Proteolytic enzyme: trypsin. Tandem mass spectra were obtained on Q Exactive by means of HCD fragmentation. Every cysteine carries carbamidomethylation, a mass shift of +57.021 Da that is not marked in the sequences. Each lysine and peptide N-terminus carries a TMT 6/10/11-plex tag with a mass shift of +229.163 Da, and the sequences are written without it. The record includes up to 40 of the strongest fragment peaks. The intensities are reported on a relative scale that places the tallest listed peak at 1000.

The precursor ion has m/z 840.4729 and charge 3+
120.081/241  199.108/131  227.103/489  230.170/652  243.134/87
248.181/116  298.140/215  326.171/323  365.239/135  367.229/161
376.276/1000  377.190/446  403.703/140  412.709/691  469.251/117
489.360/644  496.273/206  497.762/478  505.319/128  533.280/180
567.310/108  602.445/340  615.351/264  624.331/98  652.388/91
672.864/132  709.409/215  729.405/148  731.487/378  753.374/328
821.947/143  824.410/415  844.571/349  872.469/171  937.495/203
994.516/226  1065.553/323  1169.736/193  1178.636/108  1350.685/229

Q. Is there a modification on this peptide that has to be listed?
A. The answer is no.

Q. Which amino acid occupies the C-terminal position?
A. Residue: lysine (K).

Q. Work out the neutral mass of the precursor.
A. Mass (neutral) 2518.397 Da, computed as (m/z − 1.00728) × 3.

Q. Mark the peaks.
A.
376.276 → y1+ +K
489.360 → y2+ +L
602.445 → y3+ +I
731.487 → y4+ +E
844.571 → y5+ +L
1169.736 → y8+ +PEV
367.229 → b1+ +H
496.273 → b2+ +E
567.310 → b3+ +A
624.331 → b4+ +G
753.374 → b5+ +E
377.190 → b5++
824.410 → b6+ +A
412.709 → b6++
937.495 → b7+ +L
469.251 → b7++
994.516 → b8+ +G
497.762 → b8++
1065.553 → b9+ +A
533.280 → b9++
1178.636 → b10+ +I
1350.685 → b12+ +GD
403.703 → b6-H2O++
199.108 → internal PE-CO
227.103 → internal PE
243.134 → internal LE
326.171 → internal PEV
230.170 → whole tag

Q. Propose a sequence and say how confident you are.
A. HEAGEALGAIGDPEVLEILK - 0.99

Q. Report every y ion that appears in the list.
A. y1, y2, y3, y4, y5 and y8.